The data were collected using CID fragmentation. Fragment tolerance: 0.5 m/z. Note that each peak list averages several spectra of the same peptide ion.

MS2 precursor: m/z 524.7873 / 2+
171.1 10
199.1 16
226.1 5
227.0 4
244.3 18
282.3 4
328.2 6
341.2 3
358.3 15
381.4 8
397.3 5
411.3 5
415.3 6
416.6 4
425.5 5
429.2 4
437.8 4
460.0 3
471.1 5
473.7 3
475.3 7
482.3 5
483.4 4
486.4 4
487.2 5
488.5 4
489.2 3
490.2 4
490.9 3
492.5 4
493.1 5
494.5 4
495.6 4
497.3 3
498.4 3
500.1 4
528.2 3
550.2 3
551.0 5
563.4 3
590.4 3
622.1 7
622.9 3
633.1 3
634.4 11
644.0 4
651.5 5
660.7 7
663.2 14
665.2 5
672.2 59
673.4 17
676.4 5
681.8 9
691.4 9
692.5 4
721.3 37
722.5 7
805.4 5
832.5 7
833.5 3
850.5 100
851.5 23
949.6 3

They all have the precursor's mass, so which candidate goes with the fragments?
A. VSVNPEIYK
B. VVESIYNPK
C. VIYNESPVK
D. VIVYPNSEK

Candidate B.

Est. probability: 0.99
Peaks accounted for:
244.3,y2
358.3,y3
634.4,y5
721.3,y6
850.5,y7
949.6,y8
475.3,y8 2+
199.1,b2
328.2,b3
415.3,b4
691.4,b6
805.4,b7
341.2,y3-NH3
832.5,y7-H2O
397.3,b4-H2O
171.1,a2
692.5,b6 13C
851.5,y7 13C